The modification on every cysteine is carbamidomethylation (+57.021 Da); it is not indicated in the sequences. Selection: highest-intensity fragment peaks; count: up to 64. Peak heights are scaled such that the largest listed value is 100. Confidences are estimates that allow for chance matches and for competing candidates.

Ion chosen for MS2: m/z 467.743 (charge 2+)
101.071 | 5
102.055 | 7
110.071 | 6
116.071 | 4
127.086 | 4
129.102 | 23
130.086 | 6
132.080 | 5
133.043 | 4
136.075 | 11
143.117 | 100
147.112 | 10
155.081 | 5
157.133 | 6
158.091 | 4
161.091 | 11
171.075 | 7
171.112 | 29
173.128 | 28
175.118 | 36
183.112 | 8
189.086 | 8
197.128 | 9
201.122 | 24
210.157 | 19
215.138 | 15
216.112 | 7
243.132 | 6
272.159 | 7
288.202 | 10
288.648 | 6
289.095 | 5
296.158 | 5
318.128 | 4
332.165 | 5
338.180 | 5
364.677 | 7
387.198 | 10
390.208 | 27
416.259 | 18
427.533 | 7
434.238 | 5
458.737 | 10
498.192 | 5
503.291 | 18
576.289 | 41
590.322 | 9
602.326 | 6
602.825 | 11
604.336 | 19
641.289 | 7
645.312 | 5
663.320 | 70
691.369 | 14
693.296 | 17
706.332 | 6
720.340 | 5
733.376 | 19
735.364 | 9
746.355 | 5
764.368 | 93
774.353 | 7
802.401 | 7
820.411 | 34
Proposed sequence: GLTSCQLR
Est. probability: 0.99
Calculated monoisotopic mass: 933.4702 Da
Cleavages seen: 6 of 7
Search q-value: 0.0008
Neutral mass: 933.471 Da
Residues the ladder does not order: G1-L2
Peak assignments: 101.071 [Q immonium] | 133.043 [C(cam) immonium] | 143.117 [a2] | 158.091 [y1-NH3] | 161.091 [internal-TS-CO] | 171.075 [internal-TS-H2O] | 171.112 [b2] | 175.118 [y1] | 189.086 [internal-TS] | 197.128 [internal-LT-H2O] | 215.138 [internal-LT] | 272.159 [b3] | 288.202 [y2] | 288.648 [y4(2+)] | 289.095 [internal-CQ] | 332.165 [y5(2+)] | 416.259 [y3] | 458.737 [precursor-H2O(2+)] | 576.289 [y4] | 645.312 [y5-H2O] | 663.320 [y5] | 746.355 [y6-H2O] | 764.368 [y6]

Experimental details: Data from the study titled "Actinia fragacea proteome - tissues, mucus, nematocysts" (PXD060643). Source species: Actinia fragacea. Sample details: extract: SDT buffer protein extract, trypsin digest. Digestion enzyme: trypsin. Instrument used: Q Exactive HF.